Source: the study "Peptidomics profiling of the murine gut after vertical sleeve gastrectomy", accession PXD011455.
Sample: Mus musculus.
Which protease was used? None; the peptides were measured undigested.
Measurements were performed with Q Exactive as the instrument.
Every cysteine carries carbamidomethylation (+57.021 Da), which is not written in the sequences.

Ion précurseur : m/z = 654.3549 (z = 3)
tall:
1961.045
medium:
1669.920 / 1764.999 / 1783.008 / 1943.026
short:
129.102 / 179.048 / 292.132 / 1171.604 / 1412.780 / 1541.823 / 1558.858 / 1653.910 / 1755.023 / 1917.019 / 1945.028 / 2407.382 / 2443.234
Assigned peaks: 179.048 y1; 292.132 y2; 1558.858 y12; 1171.604 b10; 1412.780 b12; 1541.823 b13; 1669.920 b14; 1783.008 b15; 1764.999 b15-18; 1961.045 p
Peptide: TTAEREIVRDIKEKLC (good, 90%)
Elemental formula: C82H145N25O28S
Calculated mass: 1960.0412 Da
Precursor mass error: +0.9 ppm
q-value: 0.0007
Observed mass: 1960.043 Da
Order not shown by the fragments: T1-E4, R5-D10, I11-K12